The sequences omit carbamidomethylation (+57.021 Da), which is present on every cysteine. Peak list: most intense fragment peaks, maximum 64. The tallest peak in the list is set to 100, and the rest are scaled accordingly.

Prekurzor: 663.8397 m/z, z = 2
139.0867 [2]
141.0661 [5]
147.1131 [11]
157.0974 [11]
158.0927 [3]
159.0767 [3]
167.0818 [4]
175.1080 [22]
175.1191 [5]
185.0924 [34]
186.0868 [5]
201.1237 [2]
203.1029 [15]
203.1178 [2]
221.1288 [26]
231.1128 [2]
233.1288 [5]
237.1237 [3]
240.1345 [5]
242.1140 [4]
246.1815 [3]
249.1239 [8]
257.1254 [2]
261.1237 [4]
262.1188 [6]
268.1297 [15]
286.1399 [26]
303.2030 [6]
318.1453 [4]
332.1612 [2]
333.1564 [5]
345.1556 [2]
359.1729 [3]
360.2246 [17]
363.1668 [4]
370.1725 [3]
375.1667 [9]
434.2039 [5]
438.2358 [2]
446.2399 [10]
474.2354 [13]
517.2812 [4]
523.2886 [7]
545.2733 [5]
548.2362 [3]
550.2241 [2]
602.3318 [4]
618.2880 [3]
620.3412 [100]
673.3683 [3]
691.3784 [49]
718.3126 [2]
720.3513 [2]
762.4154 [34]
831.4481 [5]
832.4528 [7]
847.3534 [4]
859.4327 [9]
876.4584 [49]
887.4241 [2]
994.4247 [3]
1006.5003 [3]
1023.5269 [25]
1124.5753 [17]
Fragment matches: y1+ +K 147.11 | y2+ +V 246.18 | y3+ +G 303.20 | y4+ +G 360.22 | y5+ +Y 523.29 | y6+ +P 620.34 | y7+ +A 691.38 | y8+ +A 762.42 | y9+ +N 876.46 | y10+ +F 1023.53 | y11+ +T 1124.58 | b2+ +TT 203.10 | y9-NH3+ 859.43 | y10-NH3+ 1006.50 | b2-H2O+ 185.09 | b3-H2O+ 286.14 | b5-NH3+ 548.24 | b6-H2O+ 618.29 | a2+ 175.11 | int. GV 157.10 | int. NA-CO 158.09 | int. NA 186.09 | int. TF-CO 221.13 | int. TF-H2O 231.11 | int. PY-CO 233.13 | int. AAP 240.13 | int. TF 249.12 | int. NAA 257.13 | int. PY 261.12 | int. FN 262.12 | int. PYG 318.15 | int. APY 332.16 | int. FNA 333.16 | int. TFN-H2O 345.16 | int. TFN 363.17 | int. PYGG 375.17 | int. TFNA 434.20 | int. PYGGV 474.24
Best hit: TTTFNAAPYGGVK (confidence 0.99)
PTMs: none | Formula: C60H91N15O19 | Precursor error: +2.5 ppm | Explained intensity: 83% | Cleavages seen: 11 of 12 | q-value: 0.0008 | Precursor neutral mass: 1325.665 Da

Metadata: enzyme=trypsin. Instrument = Orbitrap Exploris 480; fragmentation = HCD.